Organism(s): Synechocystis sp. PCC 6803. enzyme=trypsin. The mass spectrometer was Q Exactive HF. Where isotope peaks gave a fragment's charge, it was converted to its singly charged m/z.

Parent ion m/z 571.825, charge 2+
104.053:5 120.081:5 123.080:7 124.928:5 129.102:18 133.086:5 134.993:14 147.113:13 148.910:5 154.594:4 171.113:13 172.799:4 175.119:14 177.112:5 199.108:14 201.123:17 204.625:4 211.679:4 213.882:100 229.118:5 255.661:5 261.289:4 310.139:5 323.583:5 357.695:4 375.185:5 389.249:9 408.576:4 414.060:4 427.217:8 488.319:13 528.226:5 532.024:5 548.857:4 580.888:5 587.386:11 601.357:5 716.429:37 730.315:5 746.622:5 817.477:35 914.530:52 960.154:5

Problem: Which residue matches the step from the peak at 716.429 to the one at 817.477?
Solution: With a residue mass of 101.048, threonine (T) matches the gap of 101.048.

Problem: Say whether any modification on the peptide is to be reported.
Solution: None to report.

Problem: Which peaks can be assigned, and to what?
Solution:
* 175.119 = y_1+
* 201.123 = a_2+
* 229.118 = b_2+
* 389.249 = y_3+
* 427.217 = b_4+
* 488.319 = y_4+
* 587.386 = y_5+
* 716.429 = y_6+
* 817.477 = y_7+
* 914.530 = y_8+

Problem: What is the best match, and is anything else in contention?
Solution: LDPTEVVTIR 99%

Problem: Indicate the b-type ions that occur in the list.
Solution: b2 and b4.